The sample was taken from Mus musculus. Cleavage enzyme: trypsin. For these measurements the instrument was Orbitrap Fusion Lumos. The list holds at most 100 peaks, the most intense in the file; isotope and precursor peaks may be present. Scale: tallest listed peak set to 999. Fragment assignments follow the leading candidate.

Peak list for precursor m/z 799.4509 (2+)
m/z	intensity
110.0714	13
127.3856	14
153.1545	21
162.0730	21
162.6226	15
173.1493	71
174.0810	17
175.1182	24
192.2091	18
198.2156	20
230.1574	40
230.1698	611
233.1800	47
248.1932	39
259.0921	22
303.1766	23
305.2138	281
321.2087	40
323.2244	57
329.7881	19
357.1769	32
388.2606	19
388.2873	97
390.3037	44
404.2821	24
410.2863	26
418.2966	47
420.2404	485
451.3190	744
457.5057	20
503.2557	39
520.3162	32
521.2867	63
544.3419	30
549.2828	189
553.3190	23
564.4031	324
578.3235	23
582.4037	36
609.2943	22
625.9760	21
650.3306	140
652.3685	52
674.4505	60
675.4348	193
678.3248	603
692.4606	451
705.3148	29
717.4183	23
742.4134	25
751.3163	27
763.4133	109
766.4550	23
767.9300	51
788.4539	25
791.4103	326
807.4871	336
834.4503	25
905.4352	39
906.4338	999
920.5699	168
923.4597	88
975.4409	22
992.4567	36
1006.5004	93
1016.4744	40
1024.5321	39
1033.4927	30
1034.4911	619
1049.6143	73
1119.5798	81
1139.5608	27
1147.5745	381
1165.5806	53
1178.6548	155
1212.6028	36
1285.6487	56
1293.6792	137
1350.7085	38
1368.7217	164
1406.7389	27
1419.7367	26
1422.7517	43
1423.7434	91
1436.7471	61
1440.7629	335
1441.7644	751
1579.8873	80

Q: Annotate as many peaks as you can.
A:
259.09,int. EE
305.21,tag ion
357.18,int. IDQ
420.24,b1
451.32,y1
521.29,a2
549.28,b2
564.40,y2
650.33,a3
674.45,y3-H2O
675.43,y3-NH3
678.32,b3
692.46,y3
763.41,a4
791.41,b4
807.49,y4
906.43,b5
920.57,y5
1006.50,a6
1016.47,b6-H2O
1034.49,b6
1049.61,y6
1119.58,a7
1147.57,b7
1178.65,y7

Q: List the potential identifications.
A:
#1 (+304.21)-DEEIDQLK(+304.21) - 99%

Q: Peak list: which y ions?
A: y1, y2, y3, y4, y5, y6 and y7.